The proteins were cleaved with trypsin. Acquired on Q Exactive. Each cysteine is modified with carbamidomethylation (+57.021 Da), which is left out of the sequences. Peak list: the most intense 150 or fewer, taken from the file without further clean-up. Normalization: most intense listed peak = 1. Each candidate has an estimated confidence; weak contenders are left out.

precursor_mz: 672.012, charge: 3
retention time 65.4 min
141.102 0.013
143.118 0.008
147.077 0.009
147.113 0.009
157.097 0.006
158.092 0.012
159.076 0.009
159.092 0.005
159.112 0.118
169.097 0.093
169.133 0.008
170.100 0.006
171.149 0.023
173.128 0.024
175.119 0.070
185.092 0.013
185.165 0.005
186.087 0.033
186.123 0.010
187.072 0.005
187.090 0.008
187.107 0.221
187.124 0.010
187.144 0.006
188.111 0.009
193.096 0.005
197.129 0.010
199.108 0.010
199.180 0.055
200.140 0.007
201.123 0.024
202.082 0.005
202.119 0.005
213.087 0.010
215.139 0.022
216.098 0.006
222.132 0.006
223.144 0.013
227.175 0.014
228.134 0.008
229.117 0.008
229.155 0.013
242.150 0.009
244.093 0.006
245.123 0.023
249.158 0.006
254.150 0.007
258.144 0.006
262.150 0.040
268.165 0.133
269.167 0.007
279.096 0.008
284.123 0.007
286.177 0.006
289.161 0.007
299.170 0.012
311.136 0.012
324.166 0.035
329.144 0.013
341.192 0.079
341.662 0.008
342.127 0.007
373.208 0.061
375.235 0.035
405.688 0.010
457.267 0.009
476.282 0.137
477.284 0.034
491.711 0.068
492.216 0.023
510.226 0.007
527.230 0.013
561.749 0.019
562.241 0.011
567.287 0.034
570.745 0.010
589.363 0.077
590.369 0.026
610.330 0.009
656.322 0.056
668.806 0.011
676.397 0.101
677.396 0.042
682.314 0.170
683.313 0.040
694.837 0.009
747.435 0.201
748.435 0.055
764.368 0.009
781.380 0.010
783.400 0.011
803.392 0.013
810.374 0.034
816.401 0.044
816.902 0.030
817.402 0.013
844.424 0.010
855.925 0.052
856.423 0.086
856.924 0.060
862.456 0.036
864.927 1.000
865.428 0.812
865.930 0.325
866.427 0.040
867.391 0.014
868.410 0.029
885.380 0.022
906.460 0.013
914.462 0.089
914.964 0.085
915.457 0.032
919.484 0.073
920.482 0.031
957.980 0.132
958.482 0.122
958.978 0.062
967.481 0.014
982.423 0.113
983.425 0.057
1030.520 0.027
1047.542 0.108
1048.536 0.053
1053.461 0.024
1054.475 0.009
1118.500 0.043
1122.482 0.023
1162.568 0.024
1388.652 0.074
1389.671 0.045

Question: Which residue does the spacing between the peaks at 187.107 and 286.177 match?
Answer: A gap of 99.070 fits valine (V), residue mass 99.068.

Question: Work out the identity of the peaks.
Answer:
157.097  PS-CO internal
158.092  y1-NH3
159.076  AS internal
159.112  a2
169.097  b2-H2O
169.133  VP-CO internal
170.100  b2-H2O M+1
173.128  SL-CO internal
175.119  y1
185.092  PS internal
186.087  QG internal
187.072  DA internal
187.090  QG internal M+1
187.107  b2
187.144  LT-CO internal
188.111  b2 M+1
197.129  VP internal
201.123  SL internal
215.139  LT internal
216.098  DQ-CO internal
244.093  DQ internal
245.123  y2-NH3
262.150  y2
268.165  b3-H2O
269.167  b3-H2O M+1
286.177  b3
341.192  PSR internal
342.127  PED internal
373.208  ASLT internal
375.235  y3
476.282  y4
477.284  y4 M+1
567.287  PSRPE internal
589.363  y5
590.369  y5 M+1
676.397  y6
677.396  y6 M+1
682.314  PSRPED internal
683.313  PSRPED internal M+1
694.837  y13 2+
747.435  y7
748.435  y7 M+1
764.368  y14-NH3 2+
816.401  y15 2+
816.902  y15 2+ M+1
817.402  y15 2+ M+2
855.925  y16-H2O 2+
856.423  y16-H2O 2+ M+1
856.924  y16-H2O 2+ M+2
862.456  y8
864.927  y16 2+
865.428  y16 2+ M+1
865.930  y16 2+ M+2
866.427  y16 2+ M+3
914.462  y17 2+
914.964  y17 2+ M+1
919.484  y9
920.482  y9 M+1
957.980  y18 2+
958.482  y18 2+ M+1
958.978  y18 2+ M+2
967.481  b9
1030.520  y10-NH3
1047.542  y10
1048.536  y10 M+1
1162.568  y11
1388.652  y13

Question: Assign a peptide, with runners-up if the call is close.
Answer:
  VSVPSRPEDQGDASLTISR (99%)